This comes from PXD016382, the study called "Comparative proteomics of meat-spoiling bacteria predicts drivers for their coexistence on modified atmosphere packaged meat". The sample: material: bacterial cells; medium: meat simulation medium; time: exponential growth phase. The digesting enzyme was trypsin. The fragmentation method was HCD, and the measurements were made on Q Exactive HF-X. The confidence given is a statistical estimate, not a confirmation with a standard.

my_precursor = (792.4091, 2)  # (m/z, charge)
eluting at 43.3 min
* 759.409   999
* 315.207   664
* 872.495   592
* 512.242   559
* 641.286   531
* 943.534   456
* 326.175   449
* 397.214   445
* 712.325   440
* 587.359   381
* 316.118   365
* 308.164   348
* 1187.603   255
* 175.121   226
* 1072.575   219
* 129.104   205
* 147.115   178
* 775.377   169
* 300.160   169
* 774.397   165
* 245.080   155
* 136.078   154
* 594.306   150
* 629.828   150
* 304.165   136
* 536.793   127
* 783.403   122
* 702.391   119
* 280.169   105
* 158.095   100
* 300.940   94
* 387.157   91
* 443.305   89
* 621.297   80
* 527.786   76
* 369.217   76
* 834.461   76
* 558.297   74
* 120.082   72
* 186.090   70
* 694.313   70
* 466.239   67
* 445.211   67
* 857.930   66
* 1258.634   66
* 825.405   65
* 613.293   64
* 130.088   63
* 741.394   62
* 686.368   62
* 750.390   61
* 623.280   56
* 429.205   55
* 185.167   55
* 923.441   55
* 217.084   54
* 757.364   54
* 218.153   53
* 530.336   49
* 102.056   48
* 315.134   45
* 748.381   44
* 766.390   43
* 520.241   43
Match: [-17.0265]-QTLADEALGDGSKPAK - near certain
Molecular formula: C67H110N18O26; Mass error: +12.5 ppm; Explained intensity: 81%; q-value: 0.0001; Measured neutral mass: 1582.804 Da; Order not fixed by the main ion series: Q1-T2
Peak identities:
| m/z | ion |
|---|---|
| 102.056 | immonium E |
| 129.104 | y1-H2O |
| 130.088 | y1-NH3 |
| 147.115 | y1 |
| 217.084 | internal DE-CO |
| 218.153 | y2 |
| 245.080 | internal DE |
| 300.160 | internal LAD |
| 308.164 | b3-H2O |
| 315.207 | y3 |
| 316.118 | internal ADE |
| 326.175 | b3 |
| 369.217 | a4 |
| 387.157 | internal ADEA |
| 397.214 | b4 |
| 429.205 | internal LADE |
| 443.305 | y4 |
| 512.242 | b5 |
| 527.786 | y11-H2O²⁺ |
| 530.336 | y5 |
| 536.793 | y11²⁺ |
| 587.359 | y6 |
| 594.306 | y12²⁺ |
| 613.293 | a6 |
| 623.280 | b6-H2O |
| 629.828 | y13²⁺ |
| 641.286 | b6 |
| 686.368 | y14²⁺ |
| 694.313 | b7-H2O |
| 702.391 | y7 |
| 712.325 | b7 |
| 741.394 | y8-H2O |
| 759.409 | y8 |
| 783.403 | precursor-H2O²⁺ |
| 825.405 | b8 |
| 872.495 | y9 |
| 943.534 | y10 |
| 1072.575 | y11 |
| 1187.603 | y12 |
| 1258.634 | y13 |